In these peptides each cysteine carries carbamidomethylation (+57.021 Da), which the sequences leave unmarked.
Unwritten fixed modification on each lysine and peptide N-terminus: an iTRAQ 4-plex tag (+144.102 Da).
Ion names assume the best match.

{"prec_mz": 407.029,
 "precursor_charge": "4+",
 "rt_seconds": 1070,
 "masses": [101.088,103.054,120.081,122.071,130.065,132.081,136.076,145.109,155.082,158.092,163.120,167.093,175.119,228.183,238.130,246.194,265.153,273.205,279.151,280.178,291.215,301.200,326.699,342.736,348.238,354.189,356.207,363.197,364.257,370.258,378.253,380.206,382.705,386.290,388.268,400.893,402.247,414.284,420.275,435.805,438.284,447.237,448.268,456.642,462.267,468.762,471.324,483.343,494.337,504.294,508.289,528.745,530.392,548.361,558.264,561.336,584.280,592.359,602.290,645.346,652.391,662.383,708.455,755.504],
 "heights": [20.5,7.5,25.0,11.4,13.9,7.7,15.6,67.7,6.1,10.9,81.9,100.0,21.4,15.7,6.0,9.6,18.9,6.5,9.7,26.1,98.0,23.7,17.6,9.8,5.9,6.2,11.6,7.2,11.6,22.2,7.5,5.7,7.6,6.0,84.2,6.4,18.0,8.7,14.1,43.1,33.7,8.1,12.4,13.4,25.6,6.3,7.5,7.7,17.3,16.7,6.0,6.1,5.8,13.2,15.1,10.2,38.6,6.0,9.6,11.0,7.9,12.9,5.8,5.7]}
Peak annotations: 291.215 = y(1); 388.268 = y(2); 435.805 = y(5)(2+); 471.324 = y(6)(2+); 548.361 = y(8)(2+); 456.642 = y(9)(3+); 530.392 = b(2); 342.736 = b(4)(2+); 755.504 = b(5); 378.253 = b(5)(2+); 273.205 = y(1)-H2O; 370.258 = y(2)-H2O; 483.343 = internal PLK; 708.455 = internal PGAPLK; 145.109 = cleaved tag
Likeliest peptide: LKPGAPLKPK (prob. 99%)
Elemental formula: C66[13C]12H137N17[15N]4O15; Cleavages seen: 6 of 9; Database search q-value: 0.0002; Source protein: Filamin-B (FLNB, O75369); Residues: 242-251; Organism: Homo sapiens; Precursor neutral mass: 1624.087 Da; Residues the ladder does not order: P3-G4, P6-K8

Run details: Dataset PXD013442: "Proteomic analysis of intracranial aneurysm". Sample from Homo sapiens. The sample: material: brain vessel tissue; groups in itraq mix: control and three intracranial aneurysm subgroups (pooled). Protease: trypsin. Instrument: LTQ Orbitrap (fragmentation by HCD).